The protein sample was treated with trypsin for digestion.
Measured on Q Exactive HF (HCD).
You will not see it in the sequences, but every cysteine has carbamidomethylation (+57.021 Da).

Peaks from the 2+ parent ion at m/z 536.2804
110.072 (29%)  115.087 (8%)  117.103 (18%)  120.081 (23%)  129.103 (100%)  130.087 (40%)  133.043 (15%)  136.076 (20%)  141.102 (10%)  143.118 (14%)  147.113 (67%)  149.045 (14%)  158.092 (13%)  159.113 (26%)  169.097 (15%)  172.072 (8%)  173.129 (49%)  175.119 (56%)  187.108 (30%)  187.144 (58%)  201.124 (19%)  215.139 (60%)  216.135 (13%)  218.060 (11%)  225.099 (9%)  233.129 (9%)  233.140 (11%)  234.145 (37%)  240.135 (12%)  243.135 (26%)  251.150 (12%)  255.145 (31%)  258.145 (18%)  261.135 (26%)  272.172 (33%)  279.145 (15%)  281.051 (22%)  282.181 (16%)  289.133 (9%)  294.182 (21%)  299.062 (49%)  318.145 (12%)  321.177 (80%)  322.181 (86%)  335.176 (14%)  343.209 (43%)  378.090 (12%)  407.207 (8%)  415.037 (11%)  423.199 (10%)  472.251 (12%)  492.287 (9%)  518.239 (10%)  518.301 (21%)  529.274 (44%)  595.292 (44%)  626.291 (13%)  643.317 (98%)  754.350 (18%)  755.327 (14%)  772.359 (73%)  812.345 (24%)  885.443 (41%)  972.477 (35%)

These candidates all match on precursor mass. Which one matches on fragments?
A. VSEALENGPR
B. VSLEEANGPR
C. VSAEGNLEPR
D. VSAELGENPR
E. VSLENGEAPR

VSLENGEAPR, labeled E.

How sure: 90%
Fragment ions: 158.092 -> y1-NH3, 159.113 -> a2, 169.097 -> b2-H2O, 175.119 -> y1, 187.108 -> b2, 255.145 -> y2-NH3, 272.172 -> y2, 282.181 -> b3-H2O, 343.209 -> y3, 472.251 -> y4, 529.274 -> y5, 626.291 -> y6-NH3, 643.317 -> y6, 754.350 -> y7-H2O, 755.327 -> y7-NH3, 772.359 -> y7, 885.443 -> y8, 972.477 -> y9